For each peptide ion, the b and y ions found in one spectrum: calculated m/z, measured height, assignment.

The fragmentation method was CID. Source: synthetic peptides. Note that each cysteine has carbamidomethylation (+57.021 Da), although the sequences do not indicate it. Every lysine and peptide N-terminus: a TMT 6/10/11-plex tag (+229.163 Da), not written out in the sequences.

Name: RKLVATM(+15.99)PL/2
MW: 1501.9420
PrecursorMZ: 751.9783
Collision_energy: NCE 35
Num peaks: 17
229.155 120 y2
376.190 30 y3
386.271 60 b1
477.238 10 y4
478.344 210 b4++
513.863 170 b5++
548.275 30 y5
564.387 370 b6++
637.905 999 b7++
647.343 40 y6
686.431 669 b8++
856.613 40 b3
955.682 90 b4
1026.719 70 b5
1117.685 30 y8
1127.766 70 b6
1274.802 150 b7

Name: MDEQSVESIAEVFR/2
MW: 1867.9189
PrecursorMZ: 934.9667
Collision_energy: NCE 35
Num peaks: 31
322.187 55 y2
361.211 166 b1
411.229 28 y7++
421.256 250 y3
475.751 83 y8++
476.238 999 b2
550.298 139 y4
568.801 139 y10++
605.280 361 b3
621.336 222 y5
632.830 83 y11++
697.352 83 y12++
733.339 416 b4
734.420 250 y6
754.865 28 y13++
820.371 194 b5
821.452 916 y7
919.439 583 b6
950.494 194 y8
1048.482 527 b7
1049.563 500 y9
1135.514 278 b8
1136.595 389 y10
1248.598 194 b9
1264.653 166 y11
1319.635 166 b10
1393.696 527 y12
1448.678 222 b11
1508.723 166 y13
1547.746 83 b12
1694.814 111 b13

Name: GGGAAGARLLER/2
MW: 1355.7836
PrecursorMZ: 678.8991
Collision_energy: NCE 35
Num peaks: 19
287.192 10 b1
401.235 20 b3
414.238 40 b8++
417.246 10 y3
470.780 30 b9++
472.272 30 b4
527.322 70 b10++
530.330 50 y4
535.807 30 y11++
543.309 40 b5
591.843 370 b11++
600.330 999 b6
671.367 360 b7
814.489 10 y7
827.469 40 b8
885.526 10 y8
940.553 20 b9
1053.637 30 b10
1182.679 300 b11

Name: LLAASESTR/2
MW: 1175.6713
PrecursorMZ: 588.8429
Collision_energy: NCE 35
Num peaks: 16
175.119 100 y1
276.167 40 y2
343.254 589 b1
363.199 490 y3
456.338 519 b2
492.241 50 y4
527.375 400 b3
579.273 500 y5
598.413 390 b4
650.310 310 y6
685.445 270 b5
721.348 639 y7
814.487 719 b6
834.432 999 y8
901.519 250 b7
1002.567 130 b8

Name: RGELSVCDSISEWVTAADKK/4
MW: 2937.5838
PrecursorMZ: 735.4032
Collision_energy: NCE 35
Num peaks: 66
245.183 10 y2+++
286.671 30 b3++
330.883 20 y5+++
343.213 140 b4++
364.566 20 y6+++
367.270 420 y2++
376.276 340 y1
386.271 60 b1
397.588 30 y7+++
424.784 70 y3++
436.264 50 b6++
443.293 30 b2
459.615 30 y8+++
460.302 140 y4++
495.821 170 y5++
502.629 80 y9+++
516.279 110 b7++
531.640 30 y10+++
546.345 749 y6++
569.334 50 y11+++
572.335 60 b3
573.792 999 b8++
595.879 430 y7++
598.345 50 y12+++
617.308 330 b9++
636.688 100 y13+++
673.850 450 b10++
685.419 170 b4
688.919 849 y8++
717.366 579 b11++
752.065 50 y16+++
753.440 220 y9++
772.451 230 b5
781.888 320 b12++
789.759 90 y17+++
796.956 549 y10++
832.773 180 y18+++
848.561 110 y3
851.781 50 y19+++
853.498 200 y11++
855.112 150 b19+++
871.520 100 b6
874.927 250 b13++
897.014 280 y12++
919.598 70 y4
924.462 460 b14++
954.528 130 y13++
974.985 60 b15++
990.635 50 y5
1010.504 50 b16++
1031.551 20 b7
1034.543 110 y14++
1046.023 40 b17++
1084.077 20 y15++
1091.682 60 y6
1103.536 170 b18++
1127.593 50 y16++
1146.578 60 b8
1184.135 20 y17++
1190.751 10 y7
1233.609 40 b9
1277.167 10 y19++
1282.165 10 b19++
1346.694 30 b10
1433.726 10 b11
1562.768 30 b12

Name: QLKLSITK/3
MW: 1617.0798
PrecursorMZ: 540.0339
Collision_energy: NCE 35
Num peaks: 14
188.642 29 y1++
358.229 257 b1
376.276 257 y1
414.789 514 b3++
471.313 856 b2
477.323 485 y2
514.847 828 b5++
571.389 400 b6++
574.394 228 y6++
590.407 257 y3
621.913 314 b7++
630.936 999 y7++
677.440 400 y4
790.524 228 y5

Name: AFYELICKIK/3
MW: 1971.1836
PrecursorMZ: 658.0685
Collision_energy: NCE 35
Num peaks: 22
301.207 220 b1
376.276 559 y1
423.812 150 y3++
448.276 230 b2
489.360 380 y2
503.828 679 y4++
560.370 430 y5++
611.339 160 b3
616.912 589 y6++
681.433 160 y7++
740.382 539 b4
742.423 629 b8++
762.965 539 y8++
798.965 659 b9++
836.499 999 y9++
846.618 120 y3
853.466 420 b5
966.550 230 b6
1006.648 230 y4
1119.732 60 y5
1126.580 50 b7
1232.817 30 y6

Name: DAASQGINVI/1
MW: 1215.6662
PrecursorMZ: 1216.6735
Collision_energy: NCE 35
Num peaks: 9
345.197 20 b1
416.234 40 b2
487.271 80 b3
574.303 70 b4
702.362 170 b5
759.383 270 b6
872.468 440 b7
986.510 549 b8
1085.579 999 b9

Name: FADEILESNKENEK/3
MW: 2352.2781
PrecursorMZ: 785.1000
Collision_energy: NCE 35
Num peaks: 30
376.276 169 y1
377.239 92 b1
448.276 61 b2
505.318 46 y2
553.335 108 y5++
563.303 676 b3
610.356 77 y6++
619.361 200 y3
653.872 615 y7++
692.345 230 b4
718.393 184 y8++
748.404 108 y4
774.935 138 y9++
803.448 138 b10++
805.429 154 b5
831.477 184 y10++
867.969 277 b11++
895.999 999 y11++
918.513 138 b6
924.991 123 b12++
953.512 230 y12++
989.512 569 b13++
1047.556 215 b7
1105.662 31 y5
1134.588 31 b8
1219.705 15 y6
1248.631 31 b9
1306.737 46 y7
1435.779 15 y8
1548.863 15 y9

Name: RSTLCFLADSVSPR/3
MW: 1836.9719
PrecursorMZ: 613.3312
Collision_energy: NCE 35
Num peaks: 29
272.172 30 y2
273.156 10 y5++
287.679 10 b3++
330.669 20 y6++
344.221 20 b4++
359.204 50 y3
424.237 130 b5++
458.272 40 y4
473.303 30 b2
497.771 260 b6++
545.304 460 y5
554.313 210 b7++
574.351 999 b3
576.279 30 y10++
589.831 210 b8++
647.345 509 b9++
660.331 170 y6
683.345 20 y12++
687.435 30 b4
690.861 100 b10++
726.861 20 y13++
731.368 320 y7
740.395 60 b11++
783.911 50 b12++
832.437 50 b13++
844.452 70 y8
847.466 20 b5
991.521 20 y9
994.534 30 b6

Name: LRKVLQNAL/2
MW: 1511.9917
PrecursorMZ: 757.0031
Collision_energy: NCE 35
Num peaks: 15
343.254 30 b1
478.344 90 b4++
499.355 30 b2
534.887 90 b5++
585.880 30 y8++
598.916 230 b6++
655.937 999 b7++
657.393 50 y6
691.456 889 b8++
856.613 10 b3
955.682 40 b4
1014.651 60 y7
1068.766 60 b5
1170.752 40 y8
1196.824 30 b6

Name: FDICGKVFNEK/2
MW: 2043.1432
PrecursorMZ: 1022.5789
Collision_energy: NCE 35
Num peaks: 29
376.276 110 y1
377.239 70 b1
492.266 360 b2
505.318 70 y2
590.333 20 b6++
605.350 70 b3
611.882 10 y6++
619.361 120 y3
639.868 30 b7++
713.402 30 b8++
720.408 80 y8++
765.380 80 b4
766.430 230 y4
770.423 40 b9++
776.950 999 y9++
822.402 40 b5
834.463 190 y10++
834.945 110 b10++
865.498 120 y5
1179.660 150 b6
1222.756 40 y6
1278.728 140 b7
1279.777 220 y7
1425.797 90 b8
1439.808 170 y8
1539.839 100 b9
1552.892 240 y9
1667.919 80 y10
1668.882 210 b10

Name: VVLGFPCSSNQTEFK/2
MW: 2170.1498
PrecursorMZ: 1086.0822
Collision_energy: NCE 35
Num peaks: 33
329.239 110 b1
376.276 130 y1
428.307 260 b2
523.344 120 y2
541.391 220 b3
585.304 10 y8++
598.413 340 b4
652.387 80 y3
713.845 80 y10++
745.481 460 b5
753.434 90 y4
787.380 40 y11++
815.890 30 y12++
842.534 30 b6
872.432 20 y13++
881.493 70 y5
921.966 40 y14++
995.536 140 y6
1002.564 40 b7
1089.596 10 b8
1169.600 90 y8
1176.628 30 b9
1290.671 30 b10
1329.631 50 y9
1418.730 30 b11
1426.683 999 y10
1519.778 70 b12
1573.752 110 y11
1630.773 270 y12
1648.820 70 b13
1743.857 150 y13
1795.889 60 b14
1842.926 90 y14